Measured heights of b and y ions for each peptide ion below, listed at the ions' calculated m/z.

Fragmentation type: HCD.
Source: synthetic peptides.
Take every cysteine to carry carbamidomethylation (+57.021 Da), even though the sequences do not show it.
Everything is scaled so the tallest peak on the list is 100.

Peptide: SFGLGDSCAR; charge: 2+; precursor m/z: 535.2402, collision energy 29
175.119|3 (y1); 235.108|31 (b2); 246.156|2 (y2); 292.129|48 (b3); 389.679|2 (y7++); 405.213|2 (b4); 406.187|2 (y3); 418.190|1 (y8++); 491.724|2 (y9++); 493.219|22 (y4);
608.246|11 (y5); 665.267|92 (y6); 778.351|16 (y7); 835.373|100 (y8)

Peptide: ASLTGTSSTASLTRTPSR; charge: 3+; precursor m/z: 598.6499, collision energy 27
159.076|4 (b2); 175.119|2 (y1); 272.160|3 (b3); 373.208|9 (b4); 430.230|2 (b5); 494.780|1 (y9++); 545.304|3 (y10++); 588.820|9 (y11++); 632.336|23 (y12++); 682.860|22 (y13++);
711.371|94 (y14++); 761.895|100 (y15++); 766.899|4 (b16++); 818.437|16 (y16++); 861.953|3 (y17++)

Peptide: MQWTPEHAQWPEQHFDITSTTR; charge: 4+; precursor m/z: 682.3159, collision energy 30
175.119|4 (y1); 260.106|50 (b2); 446.186|4 (b3); 464.246|7 (y4); 539.270|19 (y9++); 547.233|1 (b4); 565.294|14 (y5); 603.299|6 (y10++); 651.978|22 (y16+++); 678.378|13 (y6);
716.347|57 (y12++); 727.343|100 (y18+++); 761.026|39 (y19+++); 793.405|27 (y7); 809.386|26 (y13++); 823.052|28 (y20+++); 851.381|2 (b21+++); 865.739|2 (y21+++); 873.416|6 (y14++); 908.934|16 (y15++);
940.473|34 (y8); 977.464|12 (y16++); 1041.985|4 (y17++); 1077.532|14 (y9); 1090.511|28 (y18++); 1141.035|2 (y19++); 1205.591|2 (y10); 1431.686|11 (y12)

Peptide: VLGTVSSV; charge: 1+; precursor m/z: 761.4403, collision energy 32
205.118|27 (y2); 213.160|80 (b2); 270.181|37 (b3); 292.150|33 (y3); 371.229|100 (b4); 391.219|12 (y4); 470.297|22 (b5); 549.288|6 (y6); 557.329|6 (b6); 644.361|6 (b7);
662.372|6 (y7)

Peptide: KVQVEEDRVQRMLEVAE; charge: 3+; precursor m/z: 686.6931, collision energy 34
148.060|17 (y1); 219.098|13 (y2); 228.171|7 (b2); 356.229|4 (b3); 606.323|2 (b10++); 615.835|28 (y10++); 673.348|17 (y11++); 737.870|11 (y12++); 802.391|19 (y13++); 828.410|4 (b7);
847.434|2 (y7); 851.925|40 (y14++); 870.957|9 (b14++); 915.954|100 (y15++); 920.491|4 (b15++); 956.009|4 (b16++); 965.489|87 (y16++); 975.493|2 (y8); 1074.561|3 (y9)

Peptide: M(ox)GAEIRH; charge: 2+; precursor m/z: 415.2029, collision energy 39
156.077|100 (y1); 205.064|33 (b2); 276.101|14 (b3); 277.656|4 (y4++); 312.178|32 (y2); 313.174|8 (y5++); 337.668|2 (b6++); 341.685|4 (y6++); 405.144|2 (b4); 425.262|66 (y3);
554.305|55 (y4); 625.342|26 (y5); 674.329|3 (b6); 682.363|43 (y6)

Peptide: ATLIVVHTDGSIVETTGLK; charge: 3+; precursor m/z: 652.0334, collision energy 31
147.113|12 (y1); 173.092|50 (b2); 260.197|6 (y2); 286.176|13 (b3); 317.218|16 (y3); 374.216|7 (y7++); 399.260|10 (b4); 418.266|15 (y4); 498.329|4 (b5); 519.314|33 (y5);
597.397|2 (b6); 648.356|60 (y6); 679.352|100 (y13++); 728.886|39 (y14++); 734.456|3 (b7); 747.425|73 (y7); 778.420|70 (y15++); 834.962|89 (y16++); 860.509|12 (y8); 891.504|54 (y17++);
904.494|8 (b18++); 942.028|5 (y18++); 947.541|6 (y9); 950.531|2 (b9); 1004.562|16 (y10); 1007.552|4 (b10); 1094.584|10 (b11); 1119.589|21 (y11); 1207.668|3 (b12); 1220.637|42 (y12);
1357.696|18 (y13); 1456.764|4 (y14)

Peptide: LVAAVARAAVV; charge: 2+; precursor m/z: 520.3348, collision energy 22
118.086|12 (y1); 213.160|71 (b2); 217.155|24 (y2); 284.197|21 (b3); 288.192|1 (y3); 341.224|3 (b7++); 355.234|20 (b4); 359.229|1 (y4); 376.742|8 (b8++); 412.261|42 (b9++);
414.259|7 (y9++); 454.302|11 (b5); 461.795|36 (b10++); 463.793|2 (y10++); 515.330|6 (y5); 525.340|2 (b6); 586.367|29 (y6); 681.441|3 (b7); 685.436|23 (y7); 752.478|6 (b8);
756.473|21 (y8); 823.515|44 (b9); 827.510|100 (y9); 922.583|16 (b10); 926.578|3 (y10)

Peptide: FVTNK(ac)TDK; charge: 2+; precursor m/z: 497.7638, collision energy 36
147.113|27 (y1); 247.144|16 (b2); 262.140|10 (y2); 363.187|21 (y3); 533.293|24 (y4); 647.336|16 (y5); 748.384|100 (y6); 847.452|16 (y7)

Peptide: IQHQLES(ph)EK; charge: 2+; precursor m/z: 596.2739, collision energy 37
147.113|68 (y1); 242.150|61 (b2); 276.155|16 (y2); 379.209|100 (b3); 507.267|32 (b4); 620.352|21 (b5); 685.280|8 (y5); 749.394|10 (b6); 950.398|20 (y7)

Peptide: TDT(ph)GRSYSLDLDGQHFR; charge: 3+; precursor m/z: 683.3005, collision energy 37
175.119|24 (y1); 217.082|2 (b2); 230.127|11 (y3++); 322.187|27 (y2); 322.667|22 (y5++); 380.180|14 (y6++); 436.722|11 (y7++); 459.246|39 (y3); 494.236|6 (y8++); 587.305|13 (y4);
644.326|100 (y5); 759.353|96 (y6); 825.903|5 (y14++); 872.437|40 (y7); 987.464|47 (y8); 1061.430|3 (b9); 1100.548|5 (y9); 1187.580|4 (y10)

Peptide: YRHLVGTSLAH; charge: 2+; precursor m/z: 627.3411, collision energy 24
156.077|100 (y1); 227.114|33 (y2); 549.806|17 (b10++); 1098.605|67 (b10)

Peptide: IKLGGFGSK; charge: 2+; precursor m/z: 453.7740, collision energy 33
147.113|10 (y1); 234.145|7 (y2); 242.186|10 (b2); 291.166|13 (y3); 355.270|5 (b3); 397.232|28 (y8++); 438.235|7 (y4); 495.256|10 (y5); 552.278|46 (y6); 665.362|100 (y7);
793.457|18 (y8)